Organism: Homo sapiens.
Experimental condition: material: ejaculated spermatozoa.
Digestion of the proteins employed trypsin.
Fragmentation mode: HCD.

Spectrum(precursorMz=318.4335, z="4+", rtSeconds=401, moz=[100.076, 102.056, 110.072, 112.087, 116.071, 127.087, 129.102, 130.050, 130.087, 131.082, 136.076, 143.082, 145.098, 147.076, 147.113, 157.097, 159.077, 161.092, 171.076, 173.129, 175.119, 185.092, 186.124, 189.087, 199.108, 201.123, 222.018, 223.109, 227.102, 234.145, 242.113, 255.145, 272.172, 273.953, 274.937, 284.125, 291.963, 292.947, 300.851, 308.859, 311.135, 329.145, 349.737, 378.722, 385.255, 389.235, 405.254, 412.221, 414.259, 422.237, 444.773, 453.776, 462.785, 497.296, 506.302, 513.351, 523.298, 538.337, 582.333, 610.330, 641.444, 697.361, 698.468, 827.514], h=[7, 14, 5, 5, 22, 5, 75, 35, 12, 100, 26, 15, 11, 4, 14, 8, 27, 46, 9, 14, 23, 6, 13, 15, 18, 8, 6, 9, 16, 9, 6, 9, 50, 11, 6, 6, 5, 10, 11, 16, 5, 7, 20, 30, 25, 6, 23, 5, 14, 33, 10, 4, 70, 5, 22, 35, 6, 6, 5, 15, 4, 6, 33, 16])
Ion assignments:
102.056  E immonium
112.087  R-NH3 immonium
131.082  a2
157.097  int SP-CO
159.077  b2
161.092  int TS-CO
171.076  int TS-H2O
175.119  y1
185.092  int SP
186.124  int GK
189.087  int TS
199.108  int PE-CO
227.102  int PE
242.113  b3-H2O
255.145  y2-NH3
272.172  y2
284.125  int PEG
308.859  y8+++
329.145  b4-H2O
349.737  y6++
385.255  y3
405.254  y7-H2O++
412.221  int PEGK
414.259  y7++
453.776  y8-H2O++
462.785  y8++
497.296  y9-H2O++
506.302  y9++
513.351  y4
641.444  y5
698.468  y6
827.514  y7
Sequence: SATSPEGKKLPR
How sure: secure
Competing matches: n/a
PTMs: none; Chemical formula: C54H95N17O18; Calculated monoisotopic mass: 1269.7041 Da; Share of listed intensity explained: 60%; Source protein: Elongation factor 2 (EEF2, P13639); Residues: 276-287; Species: Homo sapiens; Precursor neutral mass: 1269.705 Da